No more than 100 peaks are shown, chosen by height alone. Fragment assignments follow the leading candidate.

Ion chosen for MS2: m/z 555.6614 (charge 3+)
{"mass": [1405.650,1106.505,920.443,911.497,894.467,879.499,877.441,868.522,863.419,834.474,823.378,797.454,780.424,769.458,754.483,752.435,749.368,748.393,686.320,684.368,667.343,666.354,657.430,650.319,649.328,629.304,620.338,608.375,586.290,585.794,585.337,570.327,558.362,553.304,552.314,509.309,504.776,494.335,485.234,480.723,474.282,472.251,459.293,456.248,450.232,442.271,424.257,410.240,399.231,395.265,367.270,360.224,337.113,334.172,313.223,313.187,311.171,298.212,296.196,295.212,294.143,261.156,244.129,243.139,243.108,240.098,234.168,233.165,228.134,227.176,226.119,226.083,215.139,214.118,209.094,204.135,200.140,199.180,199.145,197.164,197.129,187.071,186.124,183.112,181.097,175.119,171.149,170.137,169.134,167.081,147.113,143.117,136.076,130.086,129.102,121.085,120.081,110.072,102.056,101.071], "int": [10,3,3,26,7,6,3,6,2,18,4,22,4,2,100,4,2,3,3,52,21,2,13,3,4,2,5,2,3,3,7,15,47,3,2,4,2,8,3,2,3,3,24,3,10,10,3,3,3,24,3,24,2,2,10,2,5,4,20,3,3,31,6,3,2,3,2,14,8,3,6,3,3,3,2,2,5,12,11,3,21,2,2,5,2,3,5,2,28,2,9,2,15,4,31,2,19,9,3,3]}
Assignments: 147.113 y1, 261.156 y2, 360.224 y3, 459.293 y4, 558.362 y5, 657.430 y6, 754.483 y7, 868.522 y8, 200.140 b2, 313.223 b3, 442.271 b4, 570.327 b5, 684.368 b6, 797.454 b7, 399.231 b7^2, 911.497 b8, 456.248 b8^2, 504.776 b9^2, 129.102 y1-H2O, 130.086 y1-NH3, 244.129 y2-NH3, 183.112 b2-NH3, 295.212 b3-H2O, 296.196 b3-NH3, 424.257 b4-H2O, 552.314 b5-H2O, 553.304 b5-NH3, 666.354 b6-H2O, 667.343 b6-NH3, 334.172 b6-NH3^2, 780.424 b7-NH3, 894.467 b8-NH3, 769.458 a7, 169.134 int. PV-CO, 171.149 int. VV-CO, 186.124 int. VN-CO, 197.129 int. PV, 199.145 int. VV, 214.118 int. VN, 228.134 int. NL, 243.108 int. QN, 298.212 int. VVV, 311.171 int. NPV, 313.187 int. VVN, 395.265 int. PVVV, 410.240 int. NPVV, 485.234 int. LEQN, 494.335 int. PVVVV, 608.375 int. PVVVVN, 101.071 Imm-Q, 102.056 Imm-E, 170.137 int. PV-CO isotope
Possible peptides:
1) KALEQNLNPVVVVNK [confident, 99%]
Chemical formula: C74H129N21O22 | Monoisotopic mass: 1663.9621 Da | Error: +0.2 ppm | Share of listed intensity explained: 74% | Bond coverage: 13 of 14 | Source protein: Large ribosomal subunit assembly factor BipA (bipA, O07631) | Position in protein: 117-131 | Observed mass: 1663.962 Da | Residues the ladder does not order: K1-A2

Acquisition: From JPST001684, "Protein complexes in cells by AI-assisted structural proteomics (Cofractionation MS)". Sample species: Bacillus subtilis subsp. subtilis str. 168. Sample details: strain: 168. Proteins were subjected to digestion with trypsin. MS instrument: Q Exactive.